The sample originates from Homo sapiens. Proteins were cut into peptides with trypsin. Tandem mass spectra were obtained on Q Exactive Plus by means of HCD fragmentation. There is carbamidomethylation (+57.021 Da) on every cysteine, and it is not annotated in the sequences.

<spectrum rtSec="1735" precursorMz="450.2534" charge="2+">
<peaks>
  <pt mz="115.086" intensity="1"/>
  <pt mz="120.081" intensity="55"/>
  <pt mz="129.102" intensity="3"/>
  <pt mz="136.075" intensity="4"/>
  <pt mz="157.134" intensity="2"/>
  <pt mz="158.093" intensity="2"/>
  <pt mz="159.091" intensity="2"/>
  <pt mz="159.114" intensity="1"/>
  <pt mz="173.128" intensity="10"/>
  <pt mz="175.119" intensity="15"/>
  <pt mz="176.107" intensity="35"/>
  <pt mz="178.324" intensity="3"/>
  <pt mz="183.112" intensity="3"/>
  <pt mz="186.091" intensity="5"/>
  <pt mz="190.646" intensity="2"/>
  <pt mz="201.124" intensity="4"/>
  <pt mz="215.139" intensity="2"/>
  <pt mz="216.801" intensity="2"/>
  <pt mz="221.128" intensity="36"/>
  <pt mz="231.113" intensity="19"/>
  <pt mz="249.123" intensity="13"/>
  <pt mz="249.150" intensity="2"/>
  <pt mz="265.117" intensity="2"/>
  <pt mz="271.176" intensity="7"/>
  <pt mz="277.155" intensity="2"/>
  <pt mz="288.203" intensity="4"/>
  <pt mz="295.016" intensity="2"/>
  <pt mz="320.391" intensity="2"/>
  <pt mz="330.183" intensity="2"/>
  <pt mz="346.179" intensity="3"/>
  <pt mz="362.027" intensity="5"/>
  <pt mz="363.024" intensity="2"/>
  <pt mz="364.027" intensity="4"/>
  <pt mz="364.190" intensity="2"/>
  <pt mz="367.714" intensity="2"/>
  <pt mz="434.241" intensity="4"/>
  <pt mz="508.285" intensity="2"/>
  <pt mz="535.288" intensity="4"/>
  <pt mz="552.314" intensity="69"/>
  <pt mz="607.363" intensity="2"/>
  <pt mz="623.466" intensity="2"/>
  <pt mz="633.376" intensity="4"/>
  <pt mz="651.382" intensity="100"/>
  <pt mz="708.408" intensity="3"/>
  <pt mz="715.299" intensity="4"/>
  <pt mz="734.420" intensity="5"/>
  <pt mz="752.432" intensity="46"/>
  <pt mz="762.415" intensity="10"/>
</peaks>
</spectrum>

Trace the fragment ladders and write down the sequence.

The neutral mass is 898.492 Da for the 2+ precursor at m/z 450.2534.

The y ions, taken from the C-terminus, build up from water plus a proton (19.018):
y1 175.119: +156.101 = R
y2 288.203: +113.084 = L/I
y4 552.314: +264.111 = a gap (could be T + Y, in either order)
y5 651.382: +99.068 = V
y6 752.432: +101.050 = T
End of the y ladder to MH+: 147.07 = F

Partial sequence: FTV(264.111 Da)LR. Mass does not tell L from I, so L stands for either.

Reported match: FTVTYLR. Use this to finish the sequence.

Gap 264.111 -> TY (264.111)
Peptide mass: 898.491 Da (calculated).

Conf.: 0.99
Peak labels: {"y(1)": 175.12, "y(2)": 288.20, "y(4)": 552.31, "y(5)": 651.38, "y(6)": 752.43, "b(2)": 249.12, "y(1)-NH3": 158.09, "y(2)-NH3": 271.18, "y(3)-NH3": 434.24, "y(4)-NH3": 535.29, "y(5)-H2O": 633.38, "y(6)-H2O": 734.42, "y(6)-H2O 2+": 367.71, "b(2)-H2O": 231.11, "b(3)-H2O": 330.18, "a(2)": 221.13, "int TV-CO": 173.13, "int TV-H2O": 183.11, "int TV": 201.12, "int TY": 265.12, "int YL": 277.16, "Imm-F": 120.08, "Imm-Y": 136.08}